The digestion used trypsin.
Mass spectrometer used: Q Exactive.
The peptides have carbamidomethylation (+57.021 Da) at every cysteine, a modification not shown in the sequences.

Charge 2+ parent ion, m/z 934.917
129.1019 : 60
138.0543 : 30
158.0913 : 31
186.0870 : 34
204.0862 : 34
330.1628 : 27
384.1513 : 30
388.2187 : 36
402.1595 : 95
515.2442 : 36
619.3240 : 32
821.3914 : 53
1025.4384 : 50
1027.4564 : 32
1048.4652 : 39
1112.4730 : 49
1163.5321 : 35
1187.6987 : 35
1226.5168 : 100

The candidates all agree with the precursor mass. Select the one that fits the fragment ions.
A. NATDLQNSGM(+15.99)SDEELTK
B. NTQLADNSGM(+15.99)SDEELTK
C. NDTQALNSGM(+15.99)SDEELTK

A

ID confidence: 99%
Peak identities:
y5+ 619.3240
y7+ 821.3914
y9+ 1025.4384
y10+ 1112.4730
y11+ 1226.5168
b2+ 186.0870
b4+ 402.1595
b5+ 515.2442
y1-H2O+ 129.1019
b4-H2O+ 384.1513
a2+ 158.0913
internal TDL 330.1628